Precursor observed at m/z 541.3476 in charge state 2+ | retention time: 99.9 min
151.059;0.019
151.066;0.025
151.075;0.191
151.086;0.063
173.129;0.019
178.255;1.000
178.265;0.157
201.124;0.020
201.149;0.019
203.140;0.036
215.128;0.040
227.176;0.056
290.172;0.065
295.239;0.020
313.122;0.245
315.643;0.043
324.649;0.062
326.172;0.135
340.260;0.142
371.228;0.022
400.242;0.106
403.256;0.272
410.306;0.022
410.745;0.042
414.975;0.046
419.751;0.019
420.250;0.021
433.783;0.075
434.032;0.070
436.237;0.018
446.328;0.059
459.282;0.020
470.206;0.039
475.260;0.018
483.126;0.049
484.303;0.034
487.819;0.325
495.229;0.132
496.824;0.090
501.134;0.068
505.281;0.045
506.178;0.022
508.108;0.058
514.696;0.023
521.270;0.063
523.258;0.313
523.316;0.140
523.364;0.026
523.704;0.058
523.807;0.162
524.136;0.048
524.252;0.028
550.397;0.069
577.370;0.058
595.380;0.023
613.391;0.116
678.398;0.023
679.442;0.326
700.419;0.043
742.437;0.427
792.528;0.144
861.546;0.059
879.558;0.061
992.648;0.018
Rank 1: LLLPLELSLA
Reliability: firm, 99%
Chemical formula: C52H92N10O14 | Precursor mass error: +1.1 ppm | Intensity explained: 27% | Bond coverage: 7 of 9 | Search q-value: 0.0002 | Protein match: Draxin (DRAXIN, Q8NBI3) | Residues whose order the peaks leave open: P4-L5
Peak assignments:
y_2	203.140
b_2	227.176
y_3	290.172
b_3	340.260
y_4	403.256
b_5	550.397
b_6	679.442
y_7	742.437
b_7	792.528
b_8-H2O	861.546
b_8	879.558
b_9	992.648

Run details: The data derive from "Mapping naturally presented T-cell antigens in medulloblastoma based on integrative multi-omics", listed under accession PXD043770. Source species: Homo sapiens. The sample: material: brain tumor tissue; clinical group: medulloblastoma; extract: HLA class I immunoprecipitation (W6/32). The spectra come from peptides that were not subjected to protease digestion. Note that the data were acquired on Orbitrap Fusion Lumos with CID fragmentation.